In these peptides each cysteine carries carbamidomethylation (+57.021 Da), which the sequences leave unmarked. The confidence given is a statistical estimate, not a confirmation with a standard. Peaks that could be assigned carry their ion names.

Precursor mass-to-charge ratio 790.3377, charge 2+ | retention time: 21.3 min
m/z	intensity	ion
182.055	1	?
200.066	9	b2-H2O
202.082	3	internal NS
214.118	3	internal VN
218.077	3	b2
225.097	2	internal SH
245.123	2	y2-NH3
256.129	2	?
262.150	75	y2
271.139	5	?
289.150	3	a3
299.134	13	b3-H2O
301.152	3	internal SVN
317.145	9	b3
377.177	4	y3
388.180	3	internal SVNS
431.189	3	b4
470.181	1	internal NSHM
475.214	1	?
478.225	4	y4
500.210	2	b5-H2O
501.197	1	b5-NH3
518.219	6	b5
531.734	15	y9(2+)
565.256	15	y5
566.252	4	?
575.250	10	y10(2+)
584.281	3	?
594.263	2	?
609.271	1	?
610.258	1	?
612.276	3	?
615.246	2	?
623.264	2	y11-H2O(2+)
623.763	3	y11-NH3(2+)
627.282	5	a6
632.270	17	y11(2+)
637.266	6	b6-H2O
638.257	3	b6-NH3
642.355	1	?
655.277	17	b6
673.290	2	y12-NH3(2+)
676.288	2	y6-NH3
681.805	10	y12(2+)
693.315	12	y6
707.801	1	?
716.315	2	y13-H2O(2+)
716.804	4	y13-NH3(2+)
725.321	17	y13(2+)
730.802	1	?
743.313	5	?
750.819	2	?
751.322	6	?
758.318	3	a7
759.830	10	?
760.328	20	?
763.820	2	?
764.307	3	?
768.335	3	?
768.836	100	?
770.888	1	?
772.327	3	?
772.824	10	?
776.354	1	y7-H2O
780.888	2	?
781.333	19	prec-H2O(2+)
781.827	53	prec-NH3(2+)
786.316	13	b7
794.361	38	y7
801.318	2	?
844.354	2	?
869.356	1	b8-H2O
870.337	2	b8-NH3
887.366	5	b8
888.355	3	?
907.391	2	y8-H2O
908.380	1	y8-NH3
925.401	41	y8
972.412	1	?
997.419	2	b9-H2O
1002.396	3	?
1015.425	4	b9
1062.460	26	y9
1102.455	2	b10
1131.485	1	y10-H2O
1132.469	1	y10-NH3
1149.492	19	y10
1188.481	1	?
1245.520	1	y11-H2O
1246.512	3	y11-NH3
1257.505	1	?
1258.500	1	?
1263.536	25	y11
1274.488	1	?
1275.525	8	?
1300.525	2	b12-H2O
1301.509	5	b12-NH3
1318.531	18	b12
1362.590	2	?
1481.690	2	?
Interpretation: [+43.0058]-SSVNSHMTQSTDSR (99%)
Mods: carbamylation on the N-terminus; Calculated monoisotopic mass: 1578.6692 Da; Mass error: -5.3 ppm; Explained intensity: 72%; Protein match: CDKN2A-interacting protein (CDKN2AIP, Q9NXV6); Species: Homo sapiens; Neutral mass: 1578.661 Da; Residues the ladder does not order: S13-R14

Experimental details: The biological material was derived from Homo sapiens. Conditions of this sample: strain: BT-474; material: cultured breast cancer cells; extract: full proteome, hydrophilic strong anion exchange fractionation; fraction: 4. Enzymatic digestion was performed using trypsin. The method of fragmentation was HCD.